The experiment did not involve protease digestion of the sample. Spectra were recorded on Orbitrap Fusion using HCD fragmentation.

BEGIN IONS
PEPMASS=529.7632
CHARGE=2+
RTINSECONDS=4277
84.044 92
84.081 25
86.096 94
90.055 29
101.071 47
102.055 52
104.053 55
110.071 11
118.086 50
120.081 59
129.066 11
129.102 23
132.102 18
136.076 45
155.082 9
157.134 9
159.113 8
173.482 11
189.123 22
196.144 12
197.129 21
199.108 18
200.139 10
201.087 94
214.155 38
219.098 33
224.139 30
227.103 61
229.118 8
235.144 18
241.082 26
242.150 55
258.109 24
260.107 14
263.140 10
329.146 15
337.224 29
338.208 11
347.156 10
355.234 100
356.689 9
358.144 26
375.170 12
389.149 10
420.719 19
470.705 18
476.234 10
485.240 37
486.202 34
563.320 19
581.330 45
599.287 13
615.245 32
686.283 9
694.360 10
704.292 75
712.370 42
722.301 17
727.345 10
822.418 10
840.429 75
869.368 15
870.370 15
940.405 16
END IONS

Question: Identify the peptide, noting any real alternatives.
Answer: QLIPEMQEA, probability 0.99

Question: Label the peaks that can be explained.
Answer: 84.044 = Imm-E-H2O; 86.096 = Imm-L/I; 90.055 = y1; 101.071 = a1; 102.055 = Imm-E; 104.053 = Imm-M; 199.108 = internal PE-CO; 201.087 = y2-H2O; 214.155 = a2; 219.098 = y2; 224.139 = b2-H2O; 227.103 = internal PE; 242.150 = b2; 258.109 = internal QE; 260.107 = internal MQ; 329.146 = y3-H2O; 337.224 = b3-H2O; 338.208 = b3-NH3; 347.156 = y3; 355.234 = b3; 358.144 = internal PEM; 389.149 = internal EMQ; 486.202 = internal PEMQ; 563.320 = b5-H2O; 581.330 = b5; 615.245 = internal PEMQE; 686.283 = y6-H2O; 694.360 = b6-H2O; 704.292 = y6; 712.370 = b6; 822.418 = b7-H2O; 840.429 = b7

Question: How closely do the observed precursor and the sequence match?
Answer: The error is +0.4 ppm relative to the theoretical m/z of 529.7630.

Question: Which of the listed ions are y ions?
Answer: y1, y2, y3 and y6.